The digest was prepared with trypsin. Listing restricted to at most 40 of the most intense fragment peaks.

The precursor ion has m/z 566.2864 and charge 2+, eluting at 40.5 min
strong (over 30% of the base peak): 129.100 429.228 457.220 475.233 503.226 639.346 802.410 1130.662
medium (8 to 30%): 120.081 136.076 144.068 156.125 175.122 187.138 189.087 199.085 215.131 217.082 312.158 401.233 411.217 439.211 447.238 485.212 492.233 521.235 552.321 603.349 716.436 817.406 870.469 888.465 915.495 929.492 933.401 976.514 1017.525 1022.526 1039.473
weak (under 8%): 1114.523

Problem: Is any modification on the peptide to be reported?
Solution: The answer is no.

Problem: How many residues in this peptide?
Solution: Number of residues: 9.

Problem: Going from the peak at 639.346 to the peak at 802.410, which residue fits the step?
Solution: Subtraction gives 163.064, which matches the residue mass of tyrosine (Y) (163.063).

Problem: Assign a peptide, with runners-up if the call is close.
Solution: DTLYSYITR (confidence 99%)

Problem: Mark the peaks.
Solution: y1 175.122; y4 552.321; y5 639.346; y6 802.410; y7 915.495; b2 217.082; b3-H2O 312.158; a2 189.087; Y immonium 136.076

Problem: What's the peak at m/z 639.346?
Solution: The signal at m/z 639.346 is annotated y5: the last 5 residues (SYITR), charge 1+.

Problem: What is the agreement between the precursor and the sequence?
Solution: Error in ppm: -2.2 (calculated m/z 566.2877).